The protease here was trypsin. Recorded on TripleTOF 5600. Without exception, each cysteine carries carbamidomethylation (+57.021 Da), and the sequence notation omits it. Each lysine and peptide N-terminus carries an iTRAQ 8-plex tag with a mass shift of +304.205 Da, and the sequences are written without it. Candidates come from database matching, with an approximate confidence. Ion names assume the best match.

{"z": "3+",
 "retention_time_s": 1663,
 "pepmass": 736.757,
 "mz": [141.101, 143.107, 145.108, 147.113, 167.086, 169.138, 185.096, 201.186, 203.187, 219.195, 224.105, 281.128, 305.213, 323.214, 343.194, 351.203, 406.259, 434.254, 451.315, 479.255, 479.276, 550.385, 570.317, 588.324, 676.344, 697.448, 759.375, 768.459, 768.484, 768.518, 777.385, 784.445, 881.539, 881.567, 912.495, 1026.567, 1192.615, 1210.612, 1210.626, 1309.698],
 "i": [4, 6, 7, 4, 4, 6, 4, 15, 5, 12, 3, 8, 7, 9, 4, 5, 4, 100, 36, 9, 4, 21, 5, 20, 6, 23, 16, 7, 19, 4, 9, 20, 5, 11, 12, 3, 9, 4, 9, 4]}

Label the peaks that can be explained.
b1 434.25, y1 451.32, y3 697.45, y2 550.39, b5 784.45, b3 588.32, y4 768.48, b6 912.50, y5 881.57, b10-H2O 1210.63, internal PGPVQ 479.26, whole tag 305.21, b3-H2O 570.32, a1 406.26, b11-H2O 1309.70

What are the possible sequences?
EPGPVQGGTTVIAFVK
ID confidence: 99%

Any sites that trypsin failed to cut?
No, none.

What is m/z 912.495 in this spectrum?
Ion: b6. m/z: 912.495. Corresponds to the first 6 residues (EPGPVQ), charge 1+.

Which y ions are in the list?
y1, y2, y3, y4 and y5.